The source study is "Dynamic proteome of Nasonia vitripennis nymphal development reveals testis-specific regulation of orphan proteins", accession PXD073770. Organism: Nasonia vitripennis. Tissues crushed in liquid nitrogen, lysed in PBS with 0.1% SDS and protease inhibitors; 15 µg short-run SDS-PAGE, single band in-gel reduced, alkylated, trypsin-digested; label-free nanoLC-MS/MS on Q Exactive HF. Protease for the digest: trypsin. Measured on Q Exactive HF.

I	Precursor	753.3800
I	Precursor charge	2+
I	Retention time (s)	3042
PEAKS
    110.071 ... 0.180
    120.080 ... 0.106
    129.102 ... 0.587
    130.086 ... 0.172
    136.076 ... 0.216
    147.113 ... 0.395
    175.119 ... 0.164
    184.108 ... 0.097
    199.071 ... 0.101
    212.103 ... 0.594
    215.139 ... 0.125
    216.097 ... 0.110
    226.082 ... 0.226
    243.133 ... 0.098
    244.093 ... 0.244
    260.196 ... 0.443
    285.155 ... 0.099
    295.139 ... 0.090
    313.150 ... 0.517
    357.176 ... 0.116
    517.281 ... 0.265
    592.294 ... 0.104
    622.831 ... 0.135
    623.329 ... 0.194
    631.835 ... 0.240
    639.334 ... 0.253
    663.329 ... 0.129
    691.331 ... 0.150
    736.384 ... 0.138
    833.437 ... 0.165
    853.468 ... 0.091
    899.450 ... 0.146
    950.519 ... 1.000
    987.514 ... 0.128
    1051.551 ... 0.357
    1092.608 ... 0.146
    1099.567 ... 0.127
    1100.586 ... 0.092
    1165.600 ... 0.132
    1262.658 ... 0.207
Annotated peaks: 129.102 y1-H2O, 130.086 y1-NH3, 136.076 Imm-Y, 147.113 y1, 184.108 internal NP-CO, 212.103 internal NP, 215.139 internal TI, 216.097 a2, 226.082 b2-H2O, 244.093 b2, 260.196 y2, 313.150 a3, 517.281 y9-H2O 2+, 622.831 y11-H2O 2+, 623.329 y11-H2O 2+ isotope, 631.835 y11 2+, 639.334 y5, 691.331 internal PTITYD, 853.468 y7, 950.519 y8, 1165.600 y10, 1262.658 y11
Best hit: ENPNTPTITYDIK
Confidence in the match: 0.99
Modified residues: none
Elemental formula: C66H104N16O24
Calculated mass: 1504.7409 Da
Intensity explained: 72%
Cleavages seen: 7 of 12
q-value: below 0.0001
Organism: Nasonia vitripennis
Stretches of unproven order: E1-N2, N4-T5, T7-I8, T9-D11